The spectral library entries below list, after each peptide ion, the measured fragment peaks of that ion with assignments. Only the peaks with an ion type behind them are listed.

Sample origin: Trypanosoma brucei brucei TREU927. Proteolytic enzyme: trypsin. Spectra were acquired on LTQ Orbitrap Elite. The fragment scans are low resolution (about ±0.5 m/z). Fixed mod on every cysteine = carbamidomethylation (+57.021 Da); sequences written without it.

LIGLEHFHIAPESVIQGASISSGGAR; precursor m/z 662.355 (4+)
BEGIN PEAKS
x 360.2 | int 23 | id y4
x 447.3 | int 61 | id y5
x 534.3 | int 89 | id y6
x 535.2 | int 26 | id y6+i
x 553.4 | int 31 | id b15(3+)
x 566.6 | int 28 | id b10(2+)
x 647.2 | int 100 | id y7
x 648.0 | int 45 | id y7+i
x 734.4 | int 90 | id y8
x 772.2 | int 41 | id b14(2+)
x 807.6 | int 16 | id y24(3+)
x 893.4 | int 40 | id b16(2+)
x 957.3 | int 21 | id b18(2+)
x 991.8 | int 54 | id b19-18(2+)
END PEAKS
Probability correct: 99%

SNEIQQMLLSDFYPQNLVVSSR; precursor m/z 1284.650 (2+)
BEGIN PEAKS
x 448.3 | int 8 | id y4
x 547.3 | int 5 | id y5
x 774.5 | int 4 | id y7
x 926.5 | int 4 | id b8-18
x 927.6 | int 5 | id b8-17
x 944.7 | int 4 | id b8
x 945.6 | int 3 | id b8+i
x 982.6 | int 5 | id y9-17
x 999.6 | int 100 | id y9
x 1000.7 | int 36 | id y9+i
x 1039.6 | int 6 | id b9-18
x 1040.6 | int 9 | id b9-17
x 1057.7 | int 7 | id b9
x 1058.5 | int 6 | id b9+i
x 1063.3 | int 3 | id y18(2+)
x 1126.6 | int 4 | id b10-18
x 1162.6 | int 24 | id y10
x 1163.7 | int 12 | id y10+i
x 1241.6 | int 3 | id b11-18
x 1259.7 | int 4 | id b11
x 1309.9 | int 14 | id y11
x 1310.9 | int 5 | id y11+i
x 1388.8 | int 3 | id b12-18
x 1406.7 | int 9 | id b12
x 1407.8 | int 9 | id b12+i
x 1424.7 | int 21 | id y12
x 1425.8 | int 11 | id y12+i
x 1511.9 | int 36 | id y13
x 1512.9 | int 25 | id y13+i
x 1552.9 | int 10 | id b13-17
x 1553.9 | int 7 | id b13-17+i
x 1569.8 | int 27 | id b13
x 1570.8 | int 15 | id b13+i
x 1608.0 | int 3 | id y14-17
x 1624.9 | int 18 | id y14
x 1625.9 | int 13 | id y14+i
x 1738.1 | int 6 | id y15
x 1739.0 | int 4 | id y15+i
END PEAKS
Probability correct: 90%

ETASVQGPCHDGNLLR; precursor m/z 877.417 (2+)
BEGIN PEAKS
x 371.1 | int 5 | id b4-18
x 470.2 | int 7 | id b5-18
x 570.0 | int 20 | id y10(2+)
x 572.4 | int 56 | id y5
x 573.4 | int 11 | id y5+i
x 598.3 | int 6 | id b6-18
x 616.2 | int 5 | id b6
x 633.9 | int 5 | id y11(2+)
x 655.3 | int 10 | id b7-18
x 683.6 | int 26 | id y12(2+)
x 687.4 | int 18 | id y6
x 688.4 | int 5 | id y6+i
x 727.0 | int 34 | id y13(2+)
x 762.5 | int 31 | id y14(2+)
x 813.2 | int 23 | id y15(2+)
x 824.4 | int 19 | id y7
x 825.4 | int 5 | id y7+i
x 868.6 | int 87 | id precursor-18(2+)
x 1081.6 | int 46 | id y9
x 1082.6 | int 24 | id y9+i
x 1121.6 | int 5 | id y10-17
x 1138.6 | int 100 | id y10
x 1139.6 | int 47 | id y10+i
x 1164.6 | int 16 | id b11-18
x 1182.6 | int 20 | id b11
x 1183.6 | int 6 | id b11+i
x 1248.6 | int 6 | id y11-18
x 1249.6 | int 21 | id y11-17
x 1250.7 | int 11 | id y11-17+i
x 1266.7 | int 36 | id y11
x 1267.7 | int 18 | id y11+i
x 1365.8 | int 5 | id y12
x 1561.9 | int 5 | id b15-18
x 1562.8 | int 6 | id b15-17
x 1579.8 | int 12 | id b15
x 1580.8 | int 5 | id b15+i
END PEAKS
Probability correct: 99%

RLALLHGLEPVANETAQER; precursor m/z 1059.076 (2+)
BEGIN PEAKS
x 503.2 | int 11 | id y4
x 539.5 | int 6 | id a5
x 567.4 | int 7 | id b5
x 604.4 | int 23 | id y5
x 704.5 | int 11 | id b6
x 761.5 | int 6 | id b7
x 830.5 | int 8 | id y7-17
x 846.7 | int 8 | id a8
x 847.6 | int 10 | id y7
x 857.6 | int 12 | id b8-17
x 874.7 | int 7 | id b8
x 907.8 | int 11 | id b17(2+)
x 918.6 | int 6 | id y8
x 975.7 | int 21 | id a9
x 981.3 | int 6 | id y18(2+)
x 986.6 | int 19 | id b9-17
x 1003.6 | int 100 | id b9
x 1004.7 | int 36 | id b9+i
x 1050.3 | int 32 | id precursor-18(2+)
x 1051.0 | int 9 | id precursor-17(2+)
x 1096.6 | int 7 | id y10-18
x 1097.6 | int 8 | id y10-17
x 1114.5 | int 95 | id y10
x 1115.6 | int 39 | id y10+i
x 1199.8 | int 7 | id b11
x 1225.6 | int 7 | id y11-18
x 1243.5 | int 12 | id y11
x 1270.8 | int 6 | id b12
x 1356.9 | int 9 | id y12 or a13
x 1384.9 | int 9 | id b13
x 1413.8 | int 27 | id y13
x 1414.7 | int 11 | id y13+i
x 1513.9 | int 14 | id b14
x 1514.9 | int 15 | id b14+i
x 1550.7 | int 14 | id y14
x 1551.8 | int 8 | id y14+i
x 1664.0 | int 7 | id y15
x 1848.0 | int 11 | id y17
x 1849.0 | int 9 | id y17+i
x 1943.2 | int 18 | id b18
x 1944.2 | int 12 | id b18+i
x 1961.2 | int 9 | id y18
END PEAKS
Probability correct: 99%

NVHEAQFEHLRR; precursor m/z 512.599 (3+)
BEGIN PEAKS
x 175.1 | int 3 | id y1
x 186.1 | int 7 | id a2
x 214.0 | int 3 | id b2
x 333.2 | int 4 | id b3-18
x 441.8 | int 100 | id y10(3+)
x 474.8 | int 18 | id y11(3+)
x 478.2 | int 30 | id b8(2+)
x 529.0 | int 11 | id y8(2+)
x 593.5 | int 33 | id y9(2+)
x 662.0 | int 89 | id y10(2+)
END PEAKS
Probability correct: 99%